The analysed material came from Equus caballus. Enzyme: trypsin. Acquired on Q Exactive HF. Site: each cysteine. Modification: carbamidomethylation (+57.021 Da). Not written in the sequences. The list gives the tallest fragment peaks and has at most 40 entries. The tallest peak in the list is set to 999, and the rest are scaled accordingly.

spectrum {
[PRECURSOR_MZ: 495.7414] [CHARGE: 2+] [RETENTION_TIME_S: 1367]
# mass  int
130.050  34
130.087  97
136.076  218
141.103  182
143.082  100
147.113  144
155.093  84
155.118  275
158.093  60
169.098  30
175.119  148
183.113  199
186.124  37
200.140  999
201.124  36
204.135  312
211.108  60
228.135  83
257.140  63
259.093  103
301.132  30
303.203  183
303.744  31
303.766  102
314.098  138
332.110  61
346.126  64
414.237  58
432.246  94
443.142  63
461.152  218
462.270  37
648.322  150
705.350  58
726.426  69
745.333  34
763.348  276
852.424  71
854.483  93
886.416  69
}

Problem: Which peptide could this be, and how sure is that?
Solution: NIDSEEVGK (99%)

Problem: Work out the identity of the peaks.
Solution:
130.087  y1-NH3
147.113  y1
186.124  y2-H2O
200.140  a2
204.135  y2
211.108  b2-NH3
228.135  b2
259.093  int EE
303.203  y3
314.098  int DSE-H2O
332.110  int DSE
346.126  int SEE
414.237  y4-H2O
432.246  y4
461.152  int DSEE
648.322  y6
745.333  y7-H2O
763.348  y7

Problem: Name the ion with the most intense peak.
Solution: That's a2 at m/z 200.140, in other words the first 2 residues (NI), charge 1+, minus CO.

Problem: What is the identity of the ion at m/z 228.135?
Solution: The peak at m/z 228.135 belongs to b2, i.e. the first 2 residues (NI), charge 1+.

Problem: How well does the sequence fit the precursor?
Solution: Referenced to the computed m/z of 495.7406, the error is +1.7 ppm.

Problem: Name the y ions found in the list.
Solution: y1, y2, y3, y4, y6 and y7.